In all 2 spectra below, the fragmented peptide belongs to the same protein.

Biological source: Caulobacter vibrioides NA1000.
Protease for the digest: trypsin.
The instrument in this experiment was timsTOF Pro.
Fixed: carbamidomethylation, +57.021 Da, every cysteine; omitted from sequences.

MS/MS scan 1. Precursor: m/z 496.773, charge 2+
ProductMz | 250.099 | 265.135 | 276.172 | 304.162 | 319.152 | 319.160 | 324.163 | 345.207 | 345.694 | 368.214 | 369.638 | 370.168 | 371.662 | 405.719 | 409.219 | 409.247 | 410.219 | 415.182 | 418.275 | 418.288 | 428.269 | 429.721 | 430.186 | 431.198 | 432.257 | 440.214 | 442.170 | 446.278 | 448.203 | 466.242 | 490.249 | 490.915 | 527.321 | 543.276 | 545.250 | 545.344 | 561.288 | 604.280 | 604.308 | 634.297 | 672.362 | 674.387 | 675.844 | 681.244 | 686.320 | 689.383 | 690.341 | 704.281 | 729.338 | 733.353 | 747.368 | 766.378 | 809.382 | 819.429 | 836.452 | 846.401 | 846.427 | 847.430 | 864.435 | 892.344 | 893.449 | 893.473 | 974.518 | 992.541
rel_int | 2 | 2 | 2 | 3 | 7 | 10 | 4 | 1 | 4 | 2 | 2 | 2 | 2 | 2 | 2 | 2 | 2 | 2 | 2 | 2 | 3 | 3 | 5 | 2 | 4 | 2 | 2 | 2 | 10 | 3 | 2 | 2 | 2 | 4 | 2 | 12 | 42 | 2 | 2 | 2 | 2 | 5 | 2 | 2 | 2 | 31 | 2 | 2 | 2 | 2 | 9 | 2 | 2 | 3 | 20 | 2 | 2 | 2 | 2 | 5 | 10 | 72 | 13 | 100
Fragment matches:
- 276.172: a3
- 304.162: b3
- 319.160: y3
- 410.219: y7-NH3^2
- 415.182: IEGD internal
- 430.186: y4-H2O
- 432.257: b4
- 446.278: GFKI internal
- 448.203: y4
- 543.276: y5-H2O
- 545.344: b5
- 561.288: y5
- 672.362: y6-NH3
- 674.387: b6
- 689.383: y6
- 819.429: y7-NH3
- 836.452: y7
- 846.427: b8
- 893.473: y8
- 992.541: parent
Shortlist:
1. VGFKIEGDK - 0.99

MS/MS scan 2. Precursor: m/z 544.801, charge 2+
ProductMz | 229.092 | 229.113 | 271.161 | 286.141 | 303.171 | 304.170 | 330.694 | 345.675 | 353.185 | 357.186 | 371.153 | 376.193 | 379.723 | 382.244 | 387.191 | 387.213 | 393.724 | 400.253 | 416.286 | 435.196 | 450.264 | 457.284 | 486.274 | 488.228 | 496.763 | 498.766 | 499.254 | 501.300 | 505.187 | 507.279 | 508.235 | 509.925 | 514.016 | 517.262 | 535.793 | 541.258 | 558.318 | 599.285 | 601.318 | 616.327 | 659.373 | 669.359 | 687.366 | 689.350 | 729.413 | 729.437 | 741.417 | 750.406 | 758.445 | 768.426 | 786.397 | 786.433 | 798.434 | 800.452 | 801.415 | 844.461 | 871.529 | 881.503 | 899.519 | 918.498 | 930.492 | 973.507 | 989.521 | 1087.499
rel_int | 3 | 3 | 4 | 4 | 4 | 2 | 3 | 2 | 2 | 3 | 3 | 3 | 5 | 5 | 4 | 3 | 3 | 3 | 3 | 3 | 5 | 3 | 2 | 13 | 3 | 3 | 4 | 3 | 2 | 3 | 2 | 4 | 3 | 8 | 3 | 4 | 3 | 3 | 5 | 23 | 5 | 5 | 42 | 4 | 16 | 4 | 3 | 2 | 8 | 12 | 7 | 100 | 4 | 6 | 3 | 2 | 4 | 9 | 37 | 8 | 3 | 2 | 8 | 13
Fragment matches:
- 286.141: y3-NH3
- 303.171: y3
- 382.244: b4-H2O
- 393.724: b8^2
- 400.253: b4
- 450.264: b9^2
- 498.766: b10-NH3^2
- 501.300: b5
- 507.279: b10^2
- 535.793: parent-H2O^2
- 558.318: b6
- 659.373: a7
- 669.359: b7-H2O
- 687.366: b7
- 689.350: y7
- 758.445: a8
- 768.426: b8-H2O
- 786.433: b8
- 871.529: a9
- 881.503: b9-H2O
- 899.519: b9
- 918.498: y9
- 989.521: y10
Shortlist:
1. VAKTTGEVING - 0.99

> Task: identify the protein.
Large ribosomal subunit protein uL24 (rplX, B8H4E5).

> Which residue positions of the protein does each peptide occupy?
VGFKIEGDK (82-90), VAKTTGEVING (94-104).

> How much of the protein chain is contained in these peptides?
19% of the protein: 20 of 104 residues.